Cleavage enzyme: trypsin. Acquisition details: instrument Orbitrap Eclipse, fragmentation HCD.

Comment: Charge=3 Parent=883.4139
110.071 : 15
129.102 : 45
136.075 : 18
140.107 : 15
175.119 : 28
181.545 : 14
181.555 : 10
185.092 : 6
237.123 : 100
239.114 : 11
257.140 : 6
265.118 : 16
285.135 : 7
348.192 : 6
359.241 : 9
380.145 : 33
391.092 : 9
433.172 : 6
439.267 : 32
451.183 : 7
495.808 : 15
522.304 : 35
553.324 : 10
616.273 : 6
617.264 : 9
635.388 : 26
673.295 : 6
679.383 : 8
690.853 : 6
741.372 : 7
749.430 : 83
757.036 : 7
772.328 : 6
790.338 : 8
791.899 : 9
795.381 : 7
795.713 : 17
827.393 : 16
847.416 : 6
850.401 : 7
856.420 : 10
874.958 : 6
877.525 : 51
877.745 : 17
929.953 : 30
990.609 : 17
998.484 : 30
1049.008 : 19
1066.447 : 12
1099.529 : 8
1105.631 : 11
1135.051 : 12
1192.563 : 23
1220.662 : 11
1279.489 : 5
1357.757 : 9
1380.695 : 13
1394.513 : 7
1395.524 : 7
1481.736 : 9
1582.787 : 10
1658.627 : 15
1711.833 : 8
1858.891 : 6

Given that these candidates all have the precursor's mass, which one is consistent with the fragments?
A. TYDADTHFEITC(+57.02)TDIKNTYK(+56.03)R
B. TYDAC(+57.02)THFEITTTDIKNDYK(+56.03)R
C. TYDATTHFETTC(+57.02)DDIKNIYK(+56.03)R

The answer is TYDATTHFETTC(+57.02)DDIKNIYK(+56.03)R, option C.

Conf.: fairly high, 90%
Assignments: imm(H) 110.071, imm(Y) 136.075, y1 175.119, a2 237.123, TH internal 239.114, HF-CO internal 257.140, b2 265.118, HF internal 285.135, YK(+56.03) internal 348.192, y2 359.241, b3 380.145, C(+57.02)DD internal 391.092, b4-H2O 433.172, y6²⁺ 439.267, b4 451.183, y7²⁺ 495.808, y3 522.304, y8²⁺ 553.324, y4 635.388, y10²⁺ 690.853, y11²⁺ 741.372, y5 749.430, y18³⁺ 757.036, b7-H2O 772.328, b7 790.338, y12²⁺ 791.899, y19³⁺ 795.381, y19³⁺ 13C 795.713, y13-H2O²⁺ 847.416, y13²⁺ 856.420, y6 877.525, p-NH3³⁺ 877.745, y14²⁺ 929.953, y7 990.609, y15²⁺ 998.484, y16²⁺ 1049.008, b9 1066.447, y17²⁺ 1099.529, y8 1105.631, y18²⁺ 1135.051, y19²⁺ 1192.563, y9 1220.662, y10 1380.695, y11 1481.736, y12 1582.787, b14 1658.627, y13 1711.833, y14 1858.891